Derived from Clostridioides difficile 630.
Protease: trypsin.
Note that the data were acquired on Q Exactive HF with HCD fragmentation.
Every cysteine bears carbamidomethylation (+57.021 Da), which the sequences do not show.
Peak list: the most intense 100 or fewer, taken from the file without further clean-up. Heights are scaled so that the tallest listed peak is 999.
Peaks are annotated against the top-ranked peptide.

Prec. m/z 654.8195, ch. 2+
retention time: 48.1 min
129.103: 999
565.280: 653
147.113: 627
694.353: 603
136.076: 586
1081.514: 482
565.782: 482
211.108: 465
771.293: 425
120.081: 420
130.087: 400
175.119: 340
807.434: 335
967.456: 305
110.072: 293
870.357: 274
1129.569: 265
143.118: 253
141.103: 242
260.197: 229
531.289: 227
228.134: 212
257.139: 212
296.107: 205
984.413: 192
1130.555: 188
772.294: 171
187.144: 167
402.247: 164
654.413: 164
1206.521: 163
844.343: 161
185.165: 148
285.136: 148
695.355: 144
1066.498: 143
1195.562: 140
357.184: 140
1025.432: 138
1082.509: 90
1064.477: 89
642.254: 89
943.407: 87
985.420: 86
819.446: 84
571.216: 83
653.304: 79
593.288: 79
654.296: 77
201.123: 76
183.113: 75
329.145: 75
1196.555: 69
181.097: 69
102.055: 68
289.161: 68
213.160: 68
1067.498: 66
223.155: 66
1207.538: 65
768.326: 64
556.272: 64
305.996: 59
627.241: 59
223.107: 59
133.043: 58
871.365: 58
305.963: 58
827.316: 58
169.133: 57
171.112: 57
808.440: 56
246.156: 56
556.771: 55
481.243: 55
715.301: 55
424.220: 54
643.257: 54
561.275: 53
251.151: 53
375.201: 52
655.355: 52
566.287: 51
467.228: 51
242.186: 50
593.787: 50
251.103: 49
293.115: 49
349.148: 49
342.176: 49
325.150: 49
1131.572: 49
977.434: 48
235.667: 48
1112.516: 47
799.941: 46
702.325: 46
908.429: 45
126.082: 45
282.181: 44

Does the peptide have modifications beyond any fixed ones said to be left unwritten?
Nope.

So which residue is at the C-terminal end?
Arginine (R)

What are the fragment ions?
175.119 = y1 +R, 289.161 = y2 +N, 402.247 = y3 +L, 531.289 = y4 +E, 694.353 = y5 +Y, 807.434 = y6 +L, 967.456 = y7 +C, 1081.514 = y8 +N, 1195.562 = y9 +N, 228.134 = b2 +IN, 342.176 = b3 +N, 1064.477 = y8-NH3, 211.108 = b2-NH3, 325.150 = b3-NH3, 102.055 = immonium E, 133.043 = immonium C(cam), 136.076 = immonium Y, 695.355 = y5 iso1, 808.440 = y6 iso1, 1082.509 = y8 iso1, 1196.555 = y9 iso1

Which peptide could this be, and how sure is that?
INNCLYELNR (confident)

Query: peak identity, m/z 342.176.
m/z 342.176 is due to b3, that is, the first 3 residues (INN), charge 1+.